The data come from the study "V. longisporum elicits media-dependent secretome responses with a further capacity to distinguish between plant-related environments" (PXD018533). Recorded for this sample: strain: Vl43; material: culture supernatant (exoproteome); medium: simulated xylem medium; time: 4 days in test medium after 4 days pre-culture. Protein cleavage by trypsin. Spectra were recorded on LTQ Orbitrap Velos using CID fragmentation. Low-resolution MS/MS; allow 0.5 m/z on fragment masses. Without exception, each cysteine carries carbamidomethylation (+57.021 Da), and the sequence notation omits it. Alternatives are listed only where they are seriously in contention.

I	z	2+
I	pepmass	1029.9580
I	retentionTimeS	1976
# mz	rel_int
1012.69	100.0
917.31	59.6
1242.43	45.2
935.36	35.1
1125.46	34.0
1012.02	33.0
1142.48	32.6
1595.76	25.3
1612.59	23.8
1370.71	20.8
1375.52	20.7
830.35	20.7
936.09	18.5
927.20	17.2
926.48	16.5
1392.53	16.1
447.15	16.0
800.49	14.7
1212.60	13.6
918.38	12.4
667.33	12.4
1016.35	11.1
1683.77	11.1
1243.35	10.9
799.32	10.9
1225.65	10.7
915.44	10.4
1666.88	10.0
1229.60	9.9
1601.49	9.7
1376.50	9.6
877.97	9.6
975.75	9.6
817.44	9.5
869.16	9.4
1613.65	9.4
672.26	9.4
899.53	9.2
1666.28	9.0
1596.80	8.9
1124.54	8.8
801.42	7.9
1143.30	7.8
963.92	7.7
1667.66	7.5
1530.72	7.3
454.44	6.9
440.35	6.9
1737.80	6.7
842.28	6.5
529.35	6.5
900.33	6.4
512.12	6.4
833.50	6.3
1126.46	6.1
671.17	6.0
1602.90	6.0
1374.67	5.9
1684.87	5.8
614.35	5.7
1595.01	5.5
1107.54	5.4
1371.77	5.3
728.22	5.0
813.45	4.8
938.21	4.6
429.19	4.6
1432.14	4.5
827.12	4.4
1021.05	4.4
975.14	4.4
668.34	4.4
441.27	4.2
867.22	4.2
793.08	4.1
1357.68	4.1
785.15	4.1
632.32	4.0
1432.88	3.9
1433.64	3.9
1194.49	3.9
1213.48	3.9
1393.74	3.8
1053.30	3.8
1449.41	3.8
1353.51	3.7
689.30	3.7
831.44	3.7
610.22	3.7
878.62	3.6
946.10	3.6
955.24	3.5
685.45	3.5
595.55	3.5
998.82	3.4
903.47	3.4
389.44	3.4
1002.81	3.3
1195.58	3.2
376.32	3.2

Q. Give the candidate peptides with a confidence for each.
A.
1. QTLDACKPEVSYGYAADGN (almost certain, 99%)

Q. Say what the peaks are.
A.
429.19,y5-H2O
447.15,y5
512.12,b5-NH3
529.35,b5
610.22,y6
667.33,y7
668.34,y7 13C
671.17,b6-H2O
672.26,b6-NH3
689.30,b6
799.32,b7-H2O
800.49,b7-NH3
817.44,b7
830.35,y8
831.44,y8 13C
877.97,b16^2
915.44,y17^2
917.31,y9
918.38,y9 13C
935.36,b17^2
1016.35,y10
1021.05,p-H2O^2
1124.54,b10-H2O
1125.46,b10-NH3
1126.46,b10-NH3 13C
1142.48,b10
1143.30,b10 13C
1212.60,b11-NH3
1213.48,b11-NH3 13C
1229.60,b11
1242.43,y12
1243.35,y12 13C
1353.51,y13-NH3
1370.71,y13
1371.77,y13 13C
1374.67,b12-H2O
1375.52,b12-NH3
1376.50,b12-NH3 13C
1392.53,b12
1530.72,y14
1595.76,b14-NH3
1596.80,b14-NH3 13C
1601.49,y15
1612.59,b14
1613.65,b14 13C
1683.77,b15
1684.87,b15 13C
1737.80,b16-NH3

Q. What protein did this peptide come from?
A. Extracellular serine-rich protein (BN1708_008869, A0A0G4N8T0), residues 801 to 819; it is shared, with other genes numbering 2.

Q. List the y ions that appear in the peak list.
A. y5, y6, y7, y8, y9, y10, y12, y13, y14, y15 and y17.

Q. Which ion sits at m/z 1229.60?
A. m/z 1229.60 is labelled b11, which refers to the first 11 residues (QTLDACKPEVS), charge 1+.